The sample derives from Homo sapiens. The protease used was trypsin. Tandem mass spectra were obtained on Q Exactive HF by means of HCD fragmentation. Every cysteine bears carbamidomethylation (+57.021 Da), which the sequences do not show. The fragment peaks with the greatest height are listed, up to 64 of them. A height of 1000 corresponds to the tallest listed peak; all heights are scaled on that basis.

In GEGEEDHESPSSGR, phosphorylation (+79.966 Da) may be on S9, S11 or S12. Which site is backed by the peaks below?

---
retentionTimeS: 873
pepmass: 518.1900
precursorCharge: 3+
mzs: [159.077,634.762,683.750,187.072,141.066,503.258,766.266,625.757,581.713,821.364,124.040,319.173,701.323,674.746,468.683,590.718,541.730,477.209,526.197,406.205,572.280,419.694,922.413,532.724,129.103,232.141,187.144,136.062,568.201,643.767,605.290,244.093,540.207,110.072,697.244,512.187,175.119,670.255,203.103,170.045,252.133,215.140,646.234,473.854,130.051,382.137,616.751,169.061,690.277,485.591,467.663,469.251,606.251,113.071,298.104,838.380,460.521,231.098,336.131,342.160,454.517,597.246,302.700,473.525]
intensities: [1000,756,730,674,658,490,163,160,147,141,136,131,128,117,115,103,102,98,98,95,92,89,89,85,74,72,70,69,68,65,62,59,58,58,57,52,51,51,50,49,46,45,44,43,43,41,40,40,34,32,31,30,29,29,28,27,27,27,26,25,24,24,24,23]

Modification site S9, peptide GEGEEDHES[+79.9663]PSSGR. The ions y5^2 at 252.133, y4 at 406.205 and y5 at 503.258 fit S9 and not S11. It is S9, and not S12, that fits y3 at 319.173, y4 at 406.205 and y5 at 503.258.

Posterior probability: 99%
Ion assignments: imm H = 110.07, a2 = 159.08, b2-H2O = 169.06, y1 = 175.12, b2 = 187.07, y2 = 232.14, b3 = 244.09, y5^2 = 252.13, y3 = 319.17, int(EDH) = 382.14, y4 = 406.21, y8-H3PO4^2 = 419.69, y8^2 = 468.68, y9-H3PO4^2 = 477.21, y5 = 503.26, precursor-H2O^3 = 512.19, y9^2 = 526.20, y10-H3PO4^2 = 541.73, y6-H3PO4 = 572.28, y10-H2O^2 = 581.71, y10^2 = 590.72, y11-H3PO4^2 = 606.25, y12-H3PO4^2 = 634.76, y11-H2O^2 = 646.23, y6 = 670.26, y12-H2O^2 = 674.75, y12^2 = 683.75, y7-H3PO4 = 701.32, y8-H3PO4 = 838.38